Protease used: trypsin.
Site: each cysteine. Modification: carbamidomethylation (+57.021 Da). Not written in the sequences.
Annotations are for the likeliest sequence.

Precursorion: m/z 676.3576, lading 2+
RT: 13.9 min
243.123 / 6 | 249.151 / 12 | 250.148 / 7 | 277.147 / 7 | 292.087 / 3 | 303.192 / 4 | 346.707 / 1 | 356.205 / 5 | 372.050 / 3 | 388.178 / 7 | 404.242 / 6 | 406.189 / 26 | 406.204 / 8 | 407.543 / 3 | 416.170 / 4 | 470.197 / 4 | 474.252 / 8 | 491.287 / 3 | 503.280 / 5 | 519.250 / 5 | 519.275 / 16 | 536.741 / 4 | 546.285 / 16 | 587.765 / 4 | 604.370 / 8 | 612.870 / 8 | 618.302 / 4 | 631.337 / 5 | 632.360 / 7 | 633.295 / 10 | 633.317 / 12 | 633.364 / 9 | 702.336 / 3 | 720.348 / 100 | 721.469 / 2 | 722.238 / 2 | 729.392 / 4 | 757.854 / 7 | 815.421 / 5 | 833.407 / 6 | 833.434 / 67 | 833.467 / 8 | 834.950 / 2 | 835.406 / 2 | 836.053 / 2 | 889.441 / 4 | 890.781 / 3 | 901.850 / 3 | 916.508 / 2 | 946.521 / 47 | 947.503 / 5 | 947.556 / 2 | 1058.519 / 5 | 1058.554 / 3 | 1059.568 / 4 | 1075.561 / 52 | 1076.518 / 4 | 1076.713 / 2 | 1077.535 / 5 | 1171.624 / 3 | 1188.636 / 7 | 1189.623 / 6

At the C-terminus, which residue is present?
Arginine, i.e. R.

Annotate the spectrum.
546.285 (y4) | 633.317 (y5 +S) | 720.348 (y6 +S) | 833.434 (y7 +I) | 946.521 (y8 +L) | 1075.561 (y9 +E) | 1188.636 (y10 +L) | 406.204 (b3 +YLE) | 519.275 (b4 +L) | 632.360 (b5 +I) | 416.170 (y3-NH3) | 702.336 (y6-H2O) | 815.421 (y7-H2O) | 1058.554 (y9-NH3) | 1171.624 (y10-NH3) | 388.178 (b3-H2O) | 491.287 (a4) | 604.370 (a5)

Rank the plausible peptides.
YLELISSIEER
Assignment confidence: 0.99